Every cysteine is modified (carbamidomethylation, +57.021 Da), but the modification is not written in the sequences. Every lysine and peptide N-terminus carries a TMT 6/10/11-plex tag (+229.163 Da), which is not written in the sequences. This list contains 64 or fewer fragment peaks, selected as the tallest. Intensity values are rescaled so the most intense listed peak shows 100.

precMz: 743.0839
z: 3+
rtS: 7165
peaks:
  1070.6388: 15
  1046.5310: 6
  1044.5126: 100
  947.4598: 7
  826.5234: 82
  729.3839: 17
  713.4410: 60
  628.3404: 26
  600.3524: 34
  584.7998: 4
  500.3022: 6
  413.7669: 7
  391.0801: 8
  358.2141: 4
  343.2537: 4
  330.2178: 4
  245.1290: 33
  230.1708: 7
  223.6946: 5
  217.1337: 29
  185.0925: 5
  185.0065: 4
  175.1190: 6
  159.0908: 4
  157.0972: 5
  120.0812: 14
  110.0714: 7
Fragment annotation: 175.1190 -> y1, 628.3404 -> y6, 729.3839 -> y7, 947.4598 -> y9, 1044.5126 -> y10, 343.2537 -> b1, 600.3524 -> b4, 713.4410 -> b5, 826.5234 -> b6, 1070.6388 -> b8, 157.0972 -> internal PS-28, 185.0925 -> internal PS, 217.1337 -> internal PF-28, 245.1290 -> internal PF, 358.2141 -> internal LPF, 120.0812 -> imm F, 230.1708 -> intact tag
Best match: LAADLLPFIPSMTPGEVAR
Chance of being right: 99%
Mods: only the fixed ones; Chemical formula: C99[13C]4H168N23[15N]O28S; Monoisotopic mass: 2226.2285 Da; Share of listed intensity explained: 89%; Cleavages seen: 10 of 18; Protein match: FAST kinase domain-containing protein 4 (Tbrg4, Q91YM4); Protein positions: 314-332

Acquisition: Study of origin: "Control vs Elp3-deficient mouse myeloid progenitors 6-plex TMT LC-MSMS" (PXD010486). Source species: Mus musculus. Experimental condition: material: bone marrow myeloid progenitor cells (Lineage- Sca1- Kit+); genotypes mixed: control (Elp3 floxed) and Elp3-deficient (Elp3 floxed vav-iCre), 3 each. The peptides come from proteins digested with trypsin. Spectra from Q Exactive.